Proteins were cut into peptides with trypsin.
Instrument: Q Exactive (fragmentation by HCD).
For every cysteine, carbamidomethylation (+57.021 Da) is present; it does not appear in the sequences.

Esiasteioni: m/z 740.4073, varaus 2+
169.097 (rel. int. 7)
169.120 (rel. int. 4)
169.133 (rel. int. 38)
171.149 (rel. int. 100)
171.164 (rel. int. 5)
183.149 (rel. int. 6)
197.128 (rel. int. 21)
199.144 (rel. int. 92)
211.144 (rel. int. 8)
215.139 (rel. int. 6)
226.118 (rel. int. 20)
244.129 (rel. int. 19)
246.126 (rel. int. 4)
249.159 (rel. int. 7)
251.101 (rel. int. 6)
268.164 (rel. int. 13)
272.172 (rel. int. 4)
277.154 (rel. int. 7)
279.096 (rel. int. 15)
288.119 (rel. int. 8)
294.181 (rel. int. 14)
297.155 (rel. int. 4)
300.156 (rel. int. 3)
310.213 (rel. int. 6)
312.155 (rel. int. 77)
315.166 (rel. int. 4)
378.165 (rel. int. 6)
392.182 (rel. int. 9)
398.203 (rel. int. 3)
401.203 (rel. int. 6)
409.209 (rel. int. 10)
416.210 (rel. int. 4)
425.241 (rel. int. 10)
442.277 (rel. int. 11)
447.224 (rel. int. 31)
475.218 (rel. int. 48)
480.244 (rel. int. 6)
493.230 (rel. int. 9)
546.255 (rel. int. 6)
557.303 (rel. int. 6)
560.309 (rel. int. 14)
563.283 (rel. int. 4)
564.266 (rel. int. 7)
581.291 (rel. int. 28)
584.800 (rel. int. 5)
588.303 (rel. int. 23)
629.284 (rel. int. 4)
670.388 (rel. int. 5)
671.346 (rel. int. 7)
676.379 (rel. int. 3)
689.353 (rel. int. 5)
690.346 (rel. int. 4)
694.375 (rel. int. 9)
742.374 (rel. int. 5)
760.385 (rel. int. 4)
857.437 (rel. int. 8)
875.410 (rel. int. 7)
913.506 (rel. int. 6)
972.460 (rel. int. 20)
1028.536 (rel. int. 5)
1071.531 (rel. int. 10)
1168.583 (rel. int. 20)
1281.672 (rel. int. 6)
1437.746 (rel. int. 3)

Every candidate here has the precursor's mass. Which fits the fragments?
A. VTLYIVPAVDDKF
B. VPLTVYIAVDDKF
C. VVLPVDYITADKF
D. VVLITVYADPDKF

C fits best.

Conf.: 0.99
Fragment assignments: 169.13 = int PV-CO, 171.15 = a2, 183.15 = int LP-CO, 197.13 = int PV, 199.14 = b2, 211.14 = int LP, 215.14 = int IT, 244.13 = int DK, 251.10 = int DY-CO, 277.15 = y2-NH3, 279.10 = int DY, 288.12 = int TAD, 294.18 = y2, 310.21 = int VLP, 312.16 = int PVD, 315.17 = int ADK, 378.17 = int VDY, 392.18 = y3-NH3, 401.20 = int ITAD, 409.21 = y3, 416.21 = int TADK, 425.24 = int LPVD, 475.22 = int PVDY, 480.24 = y4, 493.23 = int DYIT, 563.28 = y5-H2O, 564.27 = y5-NH3, 581.29 = y5, 584.80 = y10²⁺, 588.30 = int PVDYI, 689.35 = int PVDYIT, 694.38 = y6, 857.44 = y7, 972.46 = y8, 1071.53 = y9, 1168.58 = y10, 1281.67 = y11